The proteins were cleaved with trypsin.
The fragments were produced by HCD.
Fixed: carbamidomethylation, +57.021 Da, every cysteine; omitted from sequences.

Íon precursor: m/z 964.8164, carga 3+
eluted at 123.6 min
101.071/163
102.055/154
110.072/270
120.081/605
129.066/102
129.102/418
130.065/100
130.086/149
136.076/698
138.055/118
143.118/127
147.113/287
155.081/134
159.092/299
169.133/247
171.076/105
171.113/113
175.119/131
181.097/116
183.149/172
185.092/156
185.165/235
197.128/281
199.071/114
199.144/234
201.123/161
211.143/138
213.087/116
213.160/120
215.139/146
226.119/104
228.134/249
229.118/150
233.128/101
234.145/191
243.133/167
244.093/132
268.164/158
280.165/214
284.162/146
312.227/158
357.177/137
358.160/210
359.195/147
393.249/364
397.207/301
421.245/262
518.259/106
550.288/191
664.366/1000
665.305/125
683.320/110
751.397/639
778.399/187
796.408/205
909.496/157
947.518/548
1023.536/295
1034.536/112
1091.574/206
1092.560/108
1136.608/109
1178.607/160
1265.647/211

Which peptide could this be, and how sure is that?
EPVIEDILNLESSSTSSGSPVSPGLYSK (confidence 0.98)

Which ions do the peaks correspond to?
| m/z | ion |
|---|---|
| 102.055 | a1 |
| 129.102 | y1-H2O |
| 130.086 | y1-NH3 |
| 136.076 | imm Y |
| 143.118 | int. GL-CO |
| 147.113 | y1 |
| 155.081 | int. PG |
| 169.133 | int. PV-CO |
| 171.113 | int. GL |
| 185.092 | int. SP |
| 185.165 | int. VI-CO |
| 197.128 | int. PV |
| 201.123 | int. DI-CO |
| 213.160 | int. VI |
| 215.139 | int. IE-CO |
| 228.134 | int. LN |
| 229.118 | int. DI |
| 234.145 | y2 |
| 243.133 | int. IE |
| 268.164 | int. PGL |
| 284.162 | y5++ |
| 357.177 | int. NLE |
| 358.160 | int. IED |
| 397.207 | y3 |
| 421.245 | b4-H2O |
| 518.259 | int. PGLYS |
| 550.288 | b5-H2O |
| 664.366 | y6 |
| 665.305 | b6-H2O |
| 683.320 | b6 |
| 751.397 | y7 |
| 778.399 | b7-H2O |
| 796.408 | b7 |
| 909.496 | b8 |
| 947.518 | y9 |
| 1023.536 | b9 |
| 1034.536 | y10 |
| 1091.574 | y11 |
| 1136.608 | b10 |
| 1178.607 | y12 |
| 1265.647 | b11 |

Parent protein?
Fermitin family homolog 1 (Fermt1, P59113, Mus musculus), residues 158 to 185.

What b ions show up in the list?
b6, b7, b8, b9, b10 and b11.

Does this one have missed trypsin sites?
Zero missed sites.